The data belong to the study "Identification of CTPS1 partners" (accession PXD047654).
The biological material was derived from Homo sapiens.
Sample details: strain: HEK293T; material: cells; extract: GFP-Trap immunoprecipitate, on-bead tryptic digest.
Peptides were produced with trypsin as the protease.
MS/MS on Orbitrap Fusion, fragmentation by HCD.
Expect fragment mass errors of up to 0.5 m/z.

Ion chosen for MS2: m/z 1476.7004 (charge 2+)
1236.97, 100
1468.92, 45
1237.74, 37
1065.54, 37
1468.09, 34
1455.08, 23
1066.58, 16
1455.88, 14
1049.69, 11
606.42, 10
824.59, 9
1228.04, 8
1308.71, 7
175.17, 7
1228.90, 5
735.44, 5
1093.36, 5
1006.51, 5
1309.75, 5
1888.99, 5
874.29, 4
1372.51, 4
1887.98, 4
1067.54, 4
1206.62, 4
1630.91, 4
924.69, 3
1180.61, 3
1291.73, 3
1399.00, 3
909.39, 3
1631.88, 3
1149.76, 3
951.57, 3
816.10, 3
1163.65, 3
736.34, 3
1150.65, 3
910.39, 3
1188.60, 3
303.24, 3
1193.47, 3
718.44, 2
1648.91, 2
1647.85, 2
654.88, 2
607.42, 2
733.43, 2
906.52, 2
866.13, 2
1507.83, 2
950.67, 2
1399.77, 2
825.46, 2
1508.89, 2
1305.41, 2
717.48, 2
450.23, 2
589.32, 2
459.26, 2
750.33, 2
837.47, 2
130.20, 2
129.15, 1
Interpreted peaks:
303.24 → y2 +QR
459.26 → y3 +R
606.42 → y4 +F
735.44 → y5 +E
951.57 → y7 +SE
1065.54 → y8 +N
1180.61 → y9 +D
1308.71 → y10 +K
1647.85 → y13 +PLE
824.59 → y13^2
874.29 → y14^2 +V
924.69 → y15^2 +T
1049.69 → y17^2 +SY
1093.36 → y18^2 +S
1149.76 → y19^2 +L
1236.97 → y21^2 +SS
1206.62 → b11
1887.98 → b17
717.48 → y5-H2O
718.44 → y5-NH3
1163.65 → y9-NH3
1291.73 → y10-NH3
1630.91 → y13-NH3
750.33 → b7-H2O
837.47 → b8-H2O
1188.60 → b11-H2O
1468.09 → parent-H2O^2
607.42 → y4+i
736.34 → y5+i
1066.58 → y8+i
1309.75 → y10+i
1631.88 → y13-NH3+i
1648.91 → y13+i
1888.99 → b17+i
Suggested sequence: TTYDSSLSSYTVPLEKDNSEEFRQR
Match confidence: 0.99
Close rivals: none close
Elemental formula: C126H194N34O48
Monoisotopic mass: 2951.3785 Da
Explained intensity: 61%
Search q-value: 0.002
Protein match: Ataxin-2-like protein (ATXN2L, Q8WWM7)
Taxon: Homo sapiens
Observed mass: 2951.386 Da
Order not fixed by the main ion series: T1-D4, S9-Y10, P13-E15, S19-E20, Q24-R25